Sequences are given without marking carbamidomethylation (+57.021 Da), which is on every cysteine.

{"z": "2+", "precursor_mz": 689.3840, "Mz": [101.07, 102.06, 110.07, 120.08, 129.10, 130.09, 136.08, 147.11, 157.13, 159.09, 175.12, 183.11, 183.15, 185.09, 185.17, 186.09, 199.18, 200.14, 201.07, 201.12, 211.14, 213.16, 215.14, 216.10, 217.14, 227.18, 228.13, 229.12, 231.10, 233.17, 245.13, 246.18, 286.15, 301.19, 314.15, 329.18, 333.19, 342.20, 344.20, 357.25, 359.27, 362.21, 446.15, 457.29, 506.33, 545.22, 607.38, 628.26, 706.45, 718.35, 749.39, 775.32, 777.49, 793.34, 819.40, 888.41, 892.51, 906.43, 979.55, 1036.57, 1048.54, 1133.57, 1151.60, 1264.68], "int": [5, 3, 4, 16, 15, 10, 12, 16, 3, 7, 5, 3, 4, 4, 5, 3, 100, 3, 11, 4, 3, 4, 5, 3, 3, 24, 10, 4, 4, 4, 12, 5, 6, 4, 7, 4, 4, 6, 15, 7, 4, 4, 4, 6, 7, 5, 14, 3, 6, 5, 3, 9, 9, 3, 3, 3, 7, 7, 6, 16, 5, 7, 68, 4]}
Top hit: LIDGSDAVTFLVK
ID confidence: 0.99
Chemical formula: C63H104N14O20
Intensity explained: 62%
Bonds covered: 12 of 12
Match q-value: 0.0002
From protein: Dihydrolipoamide acetyltransferase component of pyruvate dehydrogenase complex (Tb11.01.3550, Q383B2)
Position in protein: 355-367
Measured neutral mass: 1376.753 Da
Stretches of unproven order: none
Ion assignments: y1 at 147.11 | y2 at 246.18 | y3 at 359.27 | y4 at 506.33 | y5 at 607.38 | y6 at 706.45 | y7 at 777.49 | y8 at 892.51 | y9 at 979.55 | y10 at 1036.57 | y11 at 1151.60 | y12 at 1264.68 | b2 at 227.18 | b3 at 342.20 | y1-H2O at 129.10 | y1-NH3 at 130.09 | a2 at 199.18 | internal-VT-H2O at 183.11 | internal-LV-CO at 185.17 | internal-VT at 201.12 | internal-LV at 213.16 | internal-ID at 229.12 | internal-TFL at 362.21 | F immonium at 120.08

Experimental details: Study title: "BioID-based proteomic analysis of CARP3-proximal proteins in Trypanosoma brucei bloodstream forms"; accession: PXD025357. The sample under study is from Trypanosoma brucei. The sample: material: cells; time: bloodstream form. Digestion of the proteins employed trypsin. The spectra were recorded on Q Exactive. The peak lists were processed by MaxQuant, which moves fragments of known charge to their 1+ m/z.